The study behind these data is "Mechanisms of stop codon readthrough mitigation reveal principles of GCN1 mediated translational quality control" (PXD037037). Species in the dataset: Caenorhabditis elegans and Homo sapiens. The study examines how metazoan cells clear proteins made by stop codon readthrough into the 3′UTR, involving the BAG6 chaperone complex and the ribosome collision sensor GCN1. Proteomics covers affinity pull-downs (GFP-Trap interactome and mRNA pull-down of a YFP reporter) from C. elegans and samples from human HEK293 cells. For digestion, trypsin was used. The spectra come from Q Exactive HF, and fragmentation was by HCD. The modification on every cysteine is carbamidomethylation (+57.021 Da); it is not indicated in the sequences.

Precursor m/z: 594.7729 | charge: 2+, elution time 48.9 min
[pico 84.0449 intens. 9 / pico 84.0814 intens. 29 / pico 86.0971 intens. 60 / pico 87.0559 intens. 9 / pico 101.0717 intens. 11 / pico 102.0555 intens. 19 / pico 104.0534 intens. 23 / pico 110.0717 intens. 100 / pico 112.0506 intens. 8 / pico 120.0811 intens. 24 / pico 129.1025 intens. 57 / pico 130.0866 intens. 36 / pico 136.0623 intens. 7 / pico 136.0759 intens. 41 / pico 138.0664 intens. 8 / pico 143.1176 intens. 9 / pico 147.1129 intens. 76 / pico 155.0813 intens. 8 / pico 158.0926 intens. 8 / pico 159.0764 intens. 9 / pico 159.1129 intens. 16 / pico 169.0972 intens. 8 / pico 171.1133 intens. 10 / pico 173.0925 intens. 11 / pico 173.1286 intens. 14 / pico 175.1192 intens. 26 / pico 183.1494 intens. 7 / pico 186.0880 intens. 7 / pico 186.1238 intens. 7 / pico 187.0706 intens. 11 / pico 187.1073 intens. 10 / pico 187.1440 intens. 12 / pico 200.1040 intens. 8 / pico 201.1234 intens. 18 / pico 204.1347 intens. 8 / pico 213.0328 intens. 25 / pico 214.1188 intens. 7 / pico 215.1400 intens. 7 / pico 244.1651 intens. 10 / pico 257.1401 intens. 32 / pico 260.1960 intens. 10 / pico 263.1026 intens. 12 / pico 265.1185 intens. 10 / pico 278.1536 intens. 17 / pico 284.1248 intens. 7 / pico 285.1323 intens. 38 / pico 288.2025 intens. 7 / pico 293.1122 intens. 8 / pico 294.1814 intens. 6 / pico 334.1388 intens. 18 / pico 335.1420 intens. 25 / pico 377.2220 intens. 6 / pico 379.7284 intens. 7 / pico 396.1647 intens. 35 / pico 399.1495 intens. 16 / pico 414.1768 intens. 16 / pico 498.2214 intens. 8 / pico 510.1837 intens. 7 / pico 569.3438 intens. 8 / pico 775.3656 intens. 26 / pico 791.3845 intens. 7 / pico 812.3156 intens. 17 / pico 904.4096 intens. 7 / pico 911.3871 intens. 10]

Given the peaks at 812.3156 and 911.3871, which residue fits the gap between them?
The match is valine (V): gap 99.0715, residue mass 99.0684.

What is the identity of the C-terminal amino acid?
It is lysine (K).

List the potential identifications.
HFEPGEDVMK
P(correct): 99%

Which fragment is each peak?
[(110.0717, "H immonium"), (147.1129, "y1"), (129.1025, "y1-H2O"), (285.1323, "b2"), (130.0866, "y1-NH3"), (396.1647, "b3-H2O"), (257.1401, "a2"), (84.0814, "K-NH3 immonium"), (775.3656, "y7"), (120.0811, "F immonium"), (104.0534, "M immonium"), (102.0555, "E immonium"), (278.1536, "y2"), (812.3156, "b7"), (414.1768, "b3"), (399.1495, "internal PGED"), (187.0706, "internal GE"), (911.3871, "b8"), (84.0449, "E-H2O immonium"), (159.0764, "internal GE-CO"), (498.2214, "internal PGEDV"), (155.0813, "internal PG"), (904.4096, "y8"), (284.1248, "internal EPG"), (377.2220, "y3")]

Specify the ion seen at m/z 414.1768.
m/z 414.1768 is identified as b3, representing the first 3 residues (HFE), charge 1+.

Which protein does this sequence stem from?
FAD-dependent oxidoreductase domain-containing protein 1 (CELE_M04B2.4, Q21504, Caenorhabditis elegans), residues 37 to 46.